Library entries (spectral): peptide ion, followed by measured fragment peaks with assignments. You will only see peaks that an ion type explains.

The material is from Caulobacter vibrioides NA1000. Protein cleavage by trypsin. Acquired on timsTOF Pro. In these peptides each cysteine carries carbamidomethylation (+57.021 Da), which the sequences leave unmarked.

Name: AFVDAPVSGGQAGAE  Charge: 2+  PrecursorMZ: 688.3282
[
1) 258.113 = 11 (y3-H2O)
2) 276.114 = 7 (y3)
3) 362.168 = 16 (int. FVD)
4) 383.192 = 10 (int. VDAP)
5) 433.205 = 39 (b4)
6) 476.249 = 19 (a5)
7) 504.243 = 99 (b5)
8) 526.260 = 22 (int. PVSGGQ)
9) 589.261 = 19 (y7)
10) 601.289 = 8 (b6)
11) 676.290 = 60 (y8)
12) 700.368 = 22 (b7)
13) 775.367 = 6 (y9)
14) 854.394 = 24 (y10-H2O)
15) 872.409 = 100 (y10)
16) 1029.498 = 21 (b11)
17) 1058.475 = 7 (y12)
18) 1100.527 = 13 (b12)
19) 1157.543 = 20 (b13)
]
Match confidence: 0.99

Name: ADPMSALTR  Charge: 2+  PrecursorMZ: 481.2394
[
1) 276.164 = 2 (y2)
2) 284.123 = 2 (b3)
3) 290.117 = 3 (int. MSA)
4) 379.209 = 4 (y7-H2O(2+))
5) 387.170 = 1 (a4)
6) 389.246 = 5 (y3)
7) 415.171 = 1 (b4)
8) 445.720 = 2 (y8(2+))
9) 460.287 = 16 (y4)
10) 472.239 = 2 (prec-H2O(2+))
11) 529.310 = 4 (y5-H2O)
12) 530.294 = 1 (y5-NH3)
13) 547.318 = 93 (y5)
14) 660.345 = 2 (y6-H2O)
15) 678.357 = 67 (y6)
16) 758.377 = 5 (y7-NH3)
17) 775.410 = 100 (y7)
]
Match confidence: 0.99

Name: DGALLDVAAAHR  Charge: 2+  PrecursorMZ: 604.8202
[
1) 242.151 = 4 (int. GAL)
2) 244.092 = 38 (b3)
3) 286.136 = 5 (int. DVA)
4) 329.182 = 11 (a4)
5) 342.202 = 8 (int. LLD)
6) 357.175 = 44 (b4)
7) 383.215 = 6 (y3)
8) 399.220 = 1 (int. LDVA)
9) 442.263 = 2 (a5)
10) 452.250 = 8 (b5-H2O)
11) 454.250 = 44 (y4)
12) 470.260 = 6 (b5)
13) 508.262 = 9 (y5-NH3)
14) 525.286 = 40 (y5)
15) 585.290 = 3 (b6)
16) 595.825 = 8 (prec-H2O(2+))
17) 596.309 = 4 (prec-NH3(2+))
18) 624.354 = 21 (y6)
19) 739.383 = 100 (y7)
20) 755.379 = 7 (b8)
21) 826.417 = 3 (b9)
22) 834.448 = 3 (y8-H2O)
23) 852.465 = 52 (y8)
24) 965.552 = 33 (y9)
25) 1034.529 = 3 (b11)
]
Match confidence: 0.99

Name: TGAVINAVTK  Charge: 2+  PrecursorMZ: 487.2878
[
1) 230.115 = 11 (b3)
2) 386.199 = 5 (int. NAVT)
3) 418.262 = 14 (y4)
4) 478.286 = 7 (prec-H2O(2+))
5) 532.306 = 56 (y5)
6) 645.391 = 100 (y6)
7) 744.457 = 84 (y7)
8) 815.499 = 40 (y8)
9) 872.514 = 36 (y9)
]
Match confidence: 0.99

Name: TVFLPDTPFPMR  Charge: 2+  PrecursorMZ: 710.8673
[
1) 348.189 = 22 (b3)
2) 365.688 = 1 (y6-H2O(2+))
3) 403.216 = 2 (y3)
4) 433.280 = 6 (a4)
5) 443.259 = 1 (b4-H2O)
6) 461.273 = 9 (b4)
7) 528.279 = 1 (y9-H2O(2+))
8) 537.276 = 8 (y9(2+))
9) 610.804 = 2 (y10(2+))
10) 647.335 = 8 (y5)
11) 748.382 = 7 (y6)
12) 863.404 = 7 (y7)
13) 960.457 = 100 (y8)
14) 1073.545 = 11 (y9)
15) 1220.608 = 11 (y10)
]
Match confidence: 0.99